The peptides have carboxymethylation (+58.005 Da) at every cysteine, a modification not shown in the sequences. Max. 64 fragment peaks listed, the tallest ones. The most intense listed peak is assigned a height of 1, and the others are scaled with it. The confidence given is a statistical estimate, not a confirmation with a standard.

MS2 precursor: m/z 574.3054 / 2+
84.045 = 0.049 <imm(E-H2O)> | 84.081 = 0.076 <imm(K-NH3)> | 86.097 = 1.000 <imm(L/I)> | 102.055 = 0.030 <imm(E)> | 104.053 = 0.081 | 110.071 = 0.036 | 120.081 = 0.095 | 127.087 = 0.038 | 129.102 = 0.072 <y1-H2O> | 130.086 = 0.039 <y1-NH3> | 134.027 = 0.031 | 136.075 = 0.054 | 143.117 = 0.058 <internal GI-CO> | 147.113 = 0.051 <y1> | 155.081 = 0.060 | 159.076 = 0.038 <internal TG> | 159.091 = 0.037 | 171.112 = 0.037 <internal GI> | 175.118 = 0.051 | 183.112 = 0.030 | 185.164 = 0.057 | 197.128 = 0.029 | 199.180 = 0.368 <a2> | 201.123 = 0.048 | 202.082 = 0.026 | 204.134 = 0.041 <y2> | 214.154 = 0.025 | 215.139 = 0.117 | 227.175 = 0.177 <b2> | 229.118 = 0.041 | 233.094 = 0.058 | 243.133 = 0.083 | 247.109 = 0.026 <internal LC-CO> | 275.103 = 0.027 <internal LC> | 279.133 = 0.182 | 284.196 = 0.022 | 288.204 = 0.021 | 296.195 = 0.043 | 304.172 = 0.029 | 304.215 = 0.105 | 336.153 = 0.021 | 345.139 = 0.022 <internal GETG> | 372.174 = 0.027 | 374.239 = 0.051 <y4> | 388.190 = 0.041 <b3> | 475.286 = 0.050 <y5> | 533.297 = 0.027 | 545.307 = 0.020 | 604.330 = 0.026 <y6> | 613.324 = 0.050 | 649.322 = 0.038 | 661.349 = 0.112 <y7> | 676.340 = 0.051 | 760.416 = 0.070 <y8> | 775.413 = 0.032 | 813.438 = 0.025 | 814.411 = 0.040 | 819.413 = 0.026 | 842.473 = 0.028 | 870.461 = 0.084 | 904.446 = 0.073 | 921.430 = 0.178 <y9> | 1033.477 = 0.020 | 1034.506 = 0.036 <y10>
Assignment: ILCVGETGIGK 50% / ILCVGETGLGK 50%
The I/L forms fit the peaks equally well.

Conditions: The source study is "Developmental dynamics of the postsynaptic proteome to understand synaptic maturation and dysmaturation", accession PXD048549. Organisms in this study: Callithrix jacchus and Mus musculus. The sample: health: normal; time: adult; extract: postsynaptic density fraction. Cleaved with trypsin. Mass spectrometer Q Exactive HF-X, fragmentation HCD.